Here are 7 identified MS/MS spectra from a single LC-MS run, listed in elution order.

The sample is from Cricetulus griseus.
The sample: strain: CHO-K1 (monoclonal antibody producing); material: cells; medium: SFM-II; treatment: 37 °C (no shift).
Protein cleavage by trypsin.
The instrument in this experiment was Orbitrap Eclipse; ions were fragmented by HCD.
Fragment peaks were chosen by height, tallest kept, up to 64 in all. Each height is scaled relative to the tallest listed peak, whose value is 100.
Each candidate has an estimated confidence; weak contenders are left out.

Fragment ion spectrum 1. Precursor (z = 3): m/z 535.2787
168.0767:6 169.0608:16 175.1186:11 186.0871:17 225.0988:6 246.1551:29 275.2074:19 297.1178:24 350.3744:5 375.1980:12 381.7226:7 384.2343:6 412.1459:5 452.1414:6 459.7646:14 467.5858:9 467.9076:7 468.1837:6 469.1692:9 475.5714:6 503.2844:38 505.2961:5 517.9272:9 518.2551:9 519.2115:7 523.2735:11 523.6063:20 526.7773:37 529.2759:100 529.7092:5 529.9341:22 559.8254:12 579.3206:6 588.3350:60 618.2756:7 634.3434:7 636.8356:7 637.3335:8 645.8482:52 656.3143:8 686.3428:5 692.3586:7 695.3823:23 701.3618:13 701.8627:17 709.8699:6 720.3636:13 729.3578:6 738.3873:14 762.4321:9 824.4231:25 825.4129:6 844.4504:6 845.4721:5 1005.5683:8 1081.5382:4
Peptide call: QGQDGLSGVKETEKK
Confidence in the match: firm, 99%
Modifications: none; Elemental formula: C66H114N20O26; Cleavages seen: 12 of 14; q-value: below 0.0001; Stretches of unproven order: G8-V9, T12-E13
Explained peaks: 275.2074 (y2), 505.2961 (y4), 634.3434 (y5), 762.4321 (y6), 381.7226 (y6++), 459.7646 (y8++), 1005.5683 (y9), 503.2844 (y9++), 559.8254 (y10++), 588.3350 (y11++), 645.8482 (y12++), 709.8699 (y13++), 738.3873 (y14++), 186.0871 (b2), 729.3578 (b14++), 579.3206 (y11-H2O++), 636.8356 (y12-H2O++), 637.3335 (y12-NH3++), 701.3618 (y13-NH3++), 168.0767 (b2-H2O), 169.0608 (b2-NH3), 297.1178 (b3-NH3), 412.1459 (b4-NH3), 468.1837 (b5-H2O), 469.1692 (b5-NH3), 1081.5382 (b11-H2O), 656.3143 (b13-H2O++), 720.3636 (b14-H2O++), 529.2759 (parent-H2O+++), 701.8627 (y13-NH3++ iso1)

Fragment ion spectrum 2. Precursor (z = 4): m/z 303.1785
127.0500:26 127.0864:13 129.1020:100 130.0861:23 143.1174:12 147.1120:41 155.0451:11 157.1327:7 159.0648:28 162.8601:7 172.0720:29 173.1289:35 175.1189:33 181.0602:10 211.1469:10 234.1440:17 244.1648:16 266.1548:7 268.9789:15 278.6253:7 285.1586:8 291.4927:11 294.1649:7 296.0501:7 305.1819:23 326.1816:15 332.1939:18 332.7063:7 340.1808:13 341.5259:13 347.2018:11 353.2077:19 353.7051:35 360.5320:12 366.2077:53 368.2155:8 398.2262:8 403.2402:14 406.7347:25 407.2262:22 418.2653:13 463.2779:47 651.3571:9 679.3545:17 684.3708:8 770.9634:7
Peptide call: IGNLKEHLASK
Confidence in the match: firm, 99%
Modifications: none; Elemental formula: C53H92N16O16; Cleavages seen: 9 of 10; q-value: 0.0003; Stretches of unproven order: E6-H7
Explained peaks: 147.1120 (y1), 234.1440 (y2), 305.1819 (y3), 418.2653 (y4), 684.3708 (y6), 406.7347 (y7++), 463.2779 (y8++), 347.2018 (y9+++), 366.2077 (y10+++), 285.1586 (b3), 129.1020 (y1-H2O), 130.0861 (y1-NH3), 398.2262 (y7-NH3++), 143.1174 (a2)

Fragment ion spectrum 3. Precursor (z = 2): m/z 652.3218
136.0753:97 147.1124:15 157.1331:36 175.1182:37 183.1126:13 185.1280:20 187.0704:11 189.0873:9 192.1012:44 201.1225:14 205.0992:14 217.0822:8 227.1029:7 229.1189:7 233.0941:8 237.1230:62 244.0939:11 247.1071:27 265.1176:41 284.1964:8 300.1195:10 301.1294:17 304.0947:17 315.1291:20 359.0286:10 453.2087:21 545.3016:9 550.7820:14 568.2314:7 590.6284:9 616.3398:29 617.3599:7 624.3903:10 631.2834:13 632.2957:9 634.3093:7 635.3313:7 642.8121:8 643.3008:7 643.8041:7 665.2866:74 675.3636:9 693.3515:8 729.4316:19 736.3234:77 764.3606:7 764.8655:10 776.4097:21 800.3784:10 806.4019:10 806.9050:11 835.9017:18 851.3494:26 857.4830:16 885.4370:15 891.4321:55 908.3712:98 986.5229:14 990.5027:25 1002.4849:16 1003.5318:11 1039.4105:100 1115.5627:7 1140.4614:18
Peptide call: TSEEQLAELQR
Confidence in the match: good, 90%
Modifications: none; Elemental formula: C53H90N16O22; Cleavages seen: 7 of 10; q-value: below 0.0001; Stretches of unproven order: T1-S2, E8-Q10
Explained peaks: 175.1182 (y1), 545.3016 (y4), 616.3398 (y5), 729.4316 (y6), 857.4830 (y7), 986.5229 (y8), 1115.5627 (y9), 189.0873 (b2), 300.1195 (b3-H2O)
Probably mixed in: YTMGDAPDYDR, charge 2, m/z 652.26; its peaks: 265.1176 (b2), 453.2087 (y3), 568.2314 (y4), 665.2866 (y5), 736.3234 (y6), 851.3494 (y7), 908.3712 (y8), 1039.4105 (y9), 1140.4614 (y10)

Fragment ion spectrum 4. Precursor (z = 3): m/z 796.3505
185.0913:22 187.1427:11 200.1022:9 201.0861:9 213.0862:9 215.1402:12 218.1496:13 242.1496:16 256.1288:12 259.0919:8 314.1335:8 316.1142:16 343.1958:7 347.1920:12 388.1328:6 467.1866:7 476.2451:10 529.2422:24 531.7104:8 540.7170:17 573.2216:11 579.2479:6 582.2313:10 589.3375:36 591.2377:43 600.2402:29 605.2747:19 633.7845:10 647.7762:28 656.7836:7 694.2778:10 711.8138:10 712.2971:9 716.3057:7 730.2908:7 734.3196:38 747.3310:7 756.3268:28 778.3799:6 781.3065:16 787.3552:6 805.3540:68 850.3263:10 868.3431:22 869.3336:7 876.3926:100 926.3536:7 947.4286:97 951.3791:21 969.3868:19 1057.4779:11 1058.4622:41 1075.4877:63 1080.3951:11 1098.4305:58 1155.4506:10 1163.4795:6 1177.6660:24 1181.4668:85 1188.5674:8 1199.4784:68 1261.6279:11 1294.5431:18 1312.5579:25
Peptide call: (ac)-AAAGEHDSSTETLQAAAEEEEAK
Confidence in the match: firm, 99%
Modifications: acetylation on the N-terminus; Elemental formula: C96H151N27O44; Cleavages seen: 17 of 22; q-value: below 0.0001; Stretches of unproven order: A1-A2, G4-H6, A22-K23
Explained peaks: 218.1496 (y2), 347.1920 (y3), 605.2747 (y5), 734.3196 (y6), 805.3540 (y7), 876.3926 (y8), 947.4286 (y9), 1075.4877 (y10), 1188.5674 (y11), 185.0913 (b2), 256.1288 (b3), 579.2479 (b6), 694.2778 (b7), 781.3065 (b8), 868.3431 (b9), 969.3868 (b10), 1098.4305 (b11), 1199.4784 (b12), 600.2402 (b12++), 1312.5579 (b13), 656.7836 (b13++), 756.3268 (b15++), 716.3057 (y6-H2O), 1057.4779 (y10-H2O), 1058.4622 (y10-NH3), 529.2422 (y10-H2O++), 850.3263 (b9-H2O), 951.3791 (b10-H2O), 540.7170 (b11-H2O++), 1181.4668 (b12-H2O), 591.2377 (b12-H2O++), 1294.5431 (b13-H2O), 647.7762 (b13-H2O++), 711.8138 (b14-H2O++), 712.2971 (b14-NH3++), 747.3310 (b15-H2O++), 187.1427 (int(TL-CO)), 200.1022 (int(QA)), 201.0861 (int(AE)), 215.1402 (int(TL)), 242.1496 (int(LQ)), 259.0919 (int(EE)), 343.1958 (int(TLQ)), 388.1328 (int(EEE))

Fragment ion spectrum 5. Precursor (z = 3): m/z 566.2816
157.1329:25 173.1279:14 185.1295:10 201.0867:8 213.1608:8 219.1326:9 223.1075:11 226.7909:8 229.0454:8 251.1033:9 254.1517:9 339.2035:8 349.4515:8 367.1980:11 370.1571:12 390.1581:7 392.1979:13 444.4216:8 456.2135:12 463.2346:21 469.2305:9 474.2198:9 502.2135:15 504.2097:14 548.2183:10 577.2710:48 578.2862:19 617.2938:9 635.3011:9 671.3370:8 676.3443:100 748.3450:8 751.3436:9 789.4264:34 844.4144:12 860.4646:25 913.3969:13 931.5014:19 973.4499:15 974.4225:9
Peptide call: EAALSYMAAIVNANMK
Confidence in the match: firm, 99%
Modifications: none; Elemental formula: C73H121N19O23S2; Cleavages seen: 9 of 15; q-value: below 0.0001; Stretches of unproven order: E1-A2, A3-Y6, N14-K16
Explained peaks: 392.1979 (y3), 463.2346 (y4), 577.2710 (y5), 676.3443 (y6), 789.4264 (y7), 860.4646 (y8), 931.5014 (y9), 201.0867 (b2), 635.3011 (b6), 367.1980 (b4-H2O), 617.2938 (b6-H2O), 157.1329 (int(AL-CO)), 185.1295 (int(AL)), 213.1608 (int(IV)), 223.1075 (int(SY-CO)), 251.1033 (int(SY))

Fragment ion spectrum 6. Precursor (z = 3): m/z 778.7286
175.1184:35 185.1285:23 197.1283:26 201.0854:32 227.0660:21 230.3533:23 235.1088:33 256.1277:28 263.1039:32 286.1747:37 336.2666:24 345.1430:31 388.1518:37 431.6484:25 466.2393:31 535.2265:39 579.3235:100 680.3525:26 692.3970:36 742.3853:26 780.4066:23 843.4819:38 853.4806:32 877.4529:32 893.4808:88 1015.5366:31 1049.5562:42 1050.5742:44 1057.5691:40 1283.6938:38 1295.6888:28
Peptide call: GSAEIVAEFFSFGVNSILYQR
Confidence in the match: good, 90%
Modifications: none; Elemental formula: C108H160N26O32; Cleavages seen: 8 of 20; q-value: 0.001; Stretches of unproven order: G1-E4, I5-F10, S11-F12, G13-V14, N15-S16, Y19-Q20
Explained peaks: 175.1184 (y1), 466.2393 (y3), 579.3235 (y4), 692.3970 (y5), 893.4808 (y7), 1049.5562 (y9), 1283.6938 (y11), 345.1430 (b4), 780.4066 (y13-H2O++)

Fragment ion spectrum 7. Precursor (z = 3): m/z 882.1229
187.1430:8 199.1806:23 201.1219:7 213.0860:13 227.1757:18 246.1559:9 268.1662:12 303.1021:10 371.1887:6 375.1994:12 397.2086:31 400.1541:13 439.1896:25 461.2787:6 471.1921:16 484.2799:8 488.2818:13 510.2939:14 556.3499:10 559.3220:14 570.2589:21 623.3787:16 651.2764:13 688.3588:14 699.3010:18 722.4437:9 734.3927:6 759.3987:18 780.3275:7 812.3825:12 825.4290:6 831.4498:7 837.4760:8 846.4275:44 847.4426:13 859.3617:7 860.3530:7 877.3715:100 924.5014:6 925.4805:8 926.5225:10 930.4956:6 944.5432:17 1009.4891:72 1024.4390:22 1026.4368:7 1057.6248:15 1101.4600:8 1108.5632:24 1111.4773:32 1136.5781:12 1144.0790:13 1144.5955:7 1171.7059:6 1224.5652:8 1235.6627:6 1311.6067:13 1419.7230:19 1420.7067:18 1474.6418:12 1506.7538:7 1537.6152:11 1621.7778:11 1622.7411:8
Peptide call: LLFTVLGEALIYSLSFPEGC(cam)GTEK
Confidence in the match: good, 90%
Modifications: carbamidomethylation on C20; Elemental formula: C122H190N26O37S; Cleavages seen: 11 of 23; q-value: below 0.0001; Stretches of unproven order: F3-A9, G19-K24
Explained peaks: 651.2764 (y6), 780.3275 (y7), 877.3715 (y8), 439.1896 (y8++), 1024.4390 (y9), 1111.4773 (y10), 1224.5652 (y11), 1311.6067 (y12), 1474.6418 (y13), 227.1757 (b2), 944.5432 (b9), 1057.6248 (b10), 859.3617 (y8-H2O), 860.3530 (y8-NH3), 556.3499 (b5-H2O), 926.5225 (b9-H2O), 199.1806 (a2), 461.2787 (int(LFTV))